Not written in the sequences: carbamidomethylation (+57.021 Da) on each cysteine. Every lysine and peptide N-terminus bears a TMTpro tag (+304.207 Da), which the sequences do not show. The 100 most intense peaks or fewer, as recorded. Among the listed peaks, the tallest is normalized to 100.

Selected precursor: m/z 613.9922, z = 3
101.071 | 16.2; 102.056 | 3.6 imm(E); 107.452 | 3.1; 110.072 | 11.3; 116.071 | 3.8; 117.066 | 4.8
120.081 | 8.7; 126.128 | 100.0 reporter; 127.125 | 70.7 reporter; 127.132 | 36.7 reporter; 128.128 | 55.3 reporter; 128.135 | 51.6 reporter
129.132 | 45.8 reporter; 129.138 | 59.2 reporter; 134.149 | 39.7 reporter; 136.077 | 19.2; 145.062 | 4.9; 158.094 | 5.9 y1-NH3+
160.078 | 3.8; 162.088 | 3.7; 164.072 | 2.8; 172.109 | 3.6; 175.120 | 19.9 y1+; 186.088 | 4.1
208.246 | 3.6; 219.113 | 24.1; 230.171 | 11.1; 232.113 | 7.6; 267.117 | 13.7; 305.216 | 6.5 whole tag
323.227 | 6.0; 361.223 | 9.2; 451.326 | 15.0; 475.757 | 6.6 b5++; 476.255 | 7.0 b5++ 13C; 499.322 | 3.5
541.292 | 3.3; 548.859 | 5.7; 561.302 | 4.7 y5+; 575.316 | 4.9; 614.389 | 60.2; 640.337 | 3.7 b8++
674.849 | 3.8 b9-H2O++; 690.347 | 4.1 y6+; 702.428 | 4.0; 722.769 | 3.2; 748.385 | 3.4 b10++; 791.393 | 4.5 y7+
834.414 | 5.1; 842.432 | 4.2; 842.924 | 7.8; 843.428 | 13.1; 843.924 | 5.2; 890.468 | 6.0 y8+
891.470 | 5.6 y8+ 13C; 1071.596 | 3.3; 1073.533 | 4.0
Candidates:
- RLCTDVTESEVAR - 99%
Error: +3.6 ppm
Intensity explained: 64%
Backbone bonds with an ion: 6 of 12
Source protein: Mitochondrial-processing peptidase subunit beta (Pmpcb, Q9CXT8)
Protein positions: 387-399
Stretches of unproven order: R1-D5, S9-E10, V11-A12

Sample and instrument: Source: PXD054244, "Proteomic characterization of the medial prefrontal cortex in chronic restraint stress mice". The sample analysed here came from Mus musculus. The sample: material: medial prefrontal cortex. Digestion enzyme: trypsin. Run on Orbitrap Fusion Lumos.